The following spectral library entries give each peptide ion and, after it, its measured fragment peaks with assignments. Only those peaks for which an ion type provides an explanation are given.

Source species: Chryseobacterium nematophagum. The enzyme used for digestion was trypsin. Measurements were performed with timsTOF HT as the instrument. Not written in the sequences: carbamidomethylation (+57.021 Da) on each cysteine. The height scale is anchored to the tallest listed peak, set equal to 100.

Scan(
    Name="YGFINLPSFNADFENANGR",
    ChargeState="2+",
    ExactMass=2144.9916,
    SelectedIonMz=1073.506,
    productMz=np.array([368.160, 481.251, 578.257, 595.287, 660.304, 680.378, 691.347, 708.371, 719.825, 805.431, 807.364, 993.437, 1039.522, 1107.485, 1438.639, 1551.719, 1665.771, 1925.920, 2146.011]),
    int=np.array([3, 1, 3, 5, 1, 8, 8, 17, 1, 1, 1, 2, 1, 2, 17, 2, 2, 2, 100]),
    ann=["b3", "b4", "b5-NH3", "b5", "y6", "a6", "b6-NH3", "b6", "y13++", "b7", "y7", "y9", "b9", "y10", "y13", "y14", "y15", "y17", "parent"]
)
How sure: confident